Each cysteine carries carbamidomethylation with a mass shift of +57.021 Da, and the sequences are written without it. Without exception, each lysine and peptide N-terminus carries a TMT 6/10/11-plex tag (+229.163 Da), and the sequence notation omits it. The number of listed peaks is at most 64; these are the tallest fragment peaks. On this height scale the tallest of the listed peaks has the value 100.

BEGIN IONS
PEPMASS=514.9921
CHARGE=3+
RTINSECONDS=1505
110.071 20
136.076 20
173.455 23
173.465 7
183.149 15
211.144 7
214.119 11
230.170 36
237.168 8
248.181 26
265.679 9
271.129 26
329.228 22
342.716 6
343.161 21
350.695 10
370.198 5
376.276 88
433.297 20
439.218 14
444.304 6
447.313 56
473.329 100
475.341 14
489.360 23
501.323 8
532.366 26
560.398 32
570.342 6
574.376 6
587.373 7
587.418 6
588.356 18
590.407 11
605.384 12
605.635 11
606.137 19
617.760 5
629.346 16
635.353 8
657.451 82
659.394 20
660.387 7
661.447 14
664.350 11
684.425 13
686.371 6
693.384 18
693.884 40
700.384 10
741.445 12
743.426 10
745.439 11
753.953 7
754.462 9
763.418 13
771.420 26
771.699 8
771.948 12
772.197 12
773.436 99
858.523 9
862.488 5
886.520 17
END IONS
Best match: TLGSANLPLAK (almost certain, 99%)
Mods: only the fixed ones
Chemical formula: C64[13C]8H125N15[15N]2O19
Monoisotopic mass: 1541.9547 Da
Bonds covered: 9 of 10
Source protein: Angiotensin-converting enzyme (ACE, P12821)
Organism: Homo sapiens
Order taken from the database: T1-L2
Peak labels: y1 at 376.276, y2 at 447.313, y3 at 560.398, y4 at 657.451, y4++ at 329.228, b2 at 444.304, b3 at 501.323, b4 at 588.356, b5 at 659.394, b6 at 773.436, b7 at 886.520, b4-H2O at 570.342, a3 at 473.329, a6 at 745.439, a7 at 858.523, int(LP-CO) at 183.149, int(LP) at 211.144, cleaved tag at 230.170

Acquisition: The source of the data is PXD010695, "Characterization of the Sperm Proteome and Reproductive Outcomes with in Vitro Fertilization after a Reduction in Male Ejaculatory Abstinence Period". The origin of the sample is Homo sapiens. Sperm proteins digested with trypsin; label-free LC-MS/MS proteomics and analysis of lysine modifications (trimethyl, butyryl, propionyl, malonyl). Sample conditions: material: sperm from semen; clinical group: normal. Protease: trypsin. The peptide ions were fragmented by HCD; the mass spectrometer was Orbitrap Fusion.